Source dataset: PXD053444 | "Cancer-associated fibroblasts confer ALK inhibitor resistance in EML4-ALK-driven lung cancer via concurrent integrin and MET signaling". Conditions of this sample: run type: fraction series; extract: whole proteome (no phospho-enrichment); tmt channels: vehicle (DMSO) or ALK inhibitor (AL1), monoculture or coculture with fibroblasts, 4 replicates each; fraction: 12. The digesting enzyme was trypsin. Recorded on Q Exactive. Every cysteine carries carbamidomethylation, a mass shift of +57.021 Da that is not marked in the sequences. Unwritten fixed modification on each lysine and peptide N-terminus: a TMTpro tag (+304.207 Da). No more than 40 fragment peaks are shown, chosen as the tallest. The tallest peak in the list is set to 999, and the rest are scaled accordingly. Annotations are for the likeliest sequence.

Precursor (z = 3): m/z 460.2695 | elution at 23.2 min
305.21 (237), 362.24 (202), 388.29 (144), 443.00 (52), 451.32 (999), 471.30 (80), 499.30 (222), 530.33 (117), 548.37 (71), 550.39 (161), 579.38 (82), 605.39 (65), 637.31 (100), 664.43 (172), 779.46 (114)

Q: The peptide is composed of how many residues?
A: 7 residues.

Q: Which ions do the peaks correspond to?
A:
451.32 → y1 +K
550.39 → y2 +V
664.43 → y3 +N
779.46 → y4 +D
362.24 → b1 +G
499.30 → b2 +H
471.30 → a2
305.21 → tag ion

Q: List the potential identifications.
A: GHTDNVK
Estimated probability: 0.99

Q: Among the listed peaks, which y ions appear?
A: y1, y2, y3 and y4.